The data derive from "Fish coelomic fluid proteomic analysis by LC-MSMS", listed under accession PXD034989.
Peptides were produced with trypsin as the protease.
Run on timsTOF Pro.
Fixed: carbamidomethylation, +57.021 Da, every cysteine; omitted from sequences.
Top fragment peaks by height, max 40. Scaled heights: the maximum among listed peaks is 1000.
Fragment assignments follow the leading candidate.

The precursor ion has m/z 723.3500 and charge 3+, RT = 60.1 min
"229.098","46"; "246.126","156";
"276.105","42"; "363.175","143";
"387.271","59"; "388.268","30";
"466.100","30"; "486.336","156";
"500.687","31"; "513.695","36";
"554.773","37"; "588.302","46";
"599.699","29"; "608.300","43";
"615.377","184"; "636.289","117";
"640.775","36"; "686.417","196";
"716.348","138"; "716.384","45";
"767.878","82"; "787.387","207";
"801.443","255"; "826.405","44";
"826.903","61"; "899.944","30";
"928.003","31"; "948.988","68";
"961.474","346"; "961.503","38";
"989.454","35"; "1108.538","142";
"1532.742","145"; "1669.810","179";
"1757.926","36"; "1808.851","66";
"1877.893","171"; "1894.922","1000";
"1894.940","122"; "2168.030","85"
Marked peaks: y(3) at 387.271, y(4) at 486.336, y(5) at 615.377, y(6) at 686.417, y(7) at 801.443, y(8) at 961.474, y(9) at 1108.538, y(9)++ at 554.773, y(13) at 1532.742, y(14) at 1669.810, y(16) at 1894.922, b(5) at 636.289, b(8) at 989.454, y(14)-H2O++ at 826.405, y(14)-NH3++ at 826.903, y(16)-NH3 at 1877.893, a(2) at 246.126, parent at 2168.030, internal-PQH at 363.175, internal-PQHPQQ at 716.348
Top candidate: CLPQHPQQAFCDAEVVIR
Assignment confidence: 99%
Elemental formula: C93H146N28O28S2
Error: -1.0 ppm
Share of listed intensity explained: 77%
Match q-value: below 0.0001
Protein: Metalloproteinase inhibitor 2 (LOC115171819, A0A674DVW2)
Measured neutral mass: 2167.028 Da
Residues the ladder does not order: C1-L2, P3-Q4, P6-Q8, V16-R18